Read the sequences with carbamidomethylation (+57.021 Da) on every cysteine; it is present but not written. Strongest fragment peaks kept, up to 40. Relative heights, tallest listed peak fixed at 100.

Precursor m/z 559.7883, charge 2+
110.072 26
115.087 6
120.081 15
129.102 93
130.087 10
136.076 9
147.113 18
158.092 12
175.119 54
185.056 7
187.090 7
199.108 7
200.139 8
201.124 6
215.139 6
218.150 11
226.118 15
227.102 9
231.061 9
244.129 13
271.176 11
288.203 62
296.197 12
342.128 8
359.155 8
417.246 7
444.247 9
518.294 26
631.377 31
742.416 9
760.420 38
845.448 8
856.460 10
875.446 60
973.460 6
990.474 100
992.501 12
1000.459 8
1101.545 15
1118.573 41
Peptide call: KDDELTEIR (prob. 99%)
Elemental formula: C46H79N13O19; Precursor error: +0.5 ppm; Matched intensity: 63%; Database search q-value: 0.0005; Measured neutral mass: 1117.562 Da; Order taken from the database: none
Explained peaks: y1 = 175.119, y2 = 288.203, y3 = 417.246, y4 = 518.294, y5 = 631.377, y6 = 760.420, y7 = 875.446, y8 = 990.474, b2 = 244.129, b3 = 359.155, y1-NH3 = 158.092, y2-NH3 = 271.176, y6-H2O = 742.416, b2-H2O = 226.118, b2-NH3 = 227.102, b3-NH3 = 342.128, p = 1118.573, internal-LT = 215.139, internal-DD = 231.061

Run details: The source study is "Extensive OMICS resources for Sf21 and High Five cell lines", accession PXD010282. Organisms in this study: Spodoptera frugiperda and Trichoplusia ni. Conditions of this sample: strain: Sf21; material: cells; extract: tryptic peptides, high pH reversed-phase prefractionated; method: MaxQuant Andromeda peak list, HCD FTMS. Protein digestion was performed with trypsin. Processing: isotope clusters collapsed and converted to charge 1; other peaks left as measured.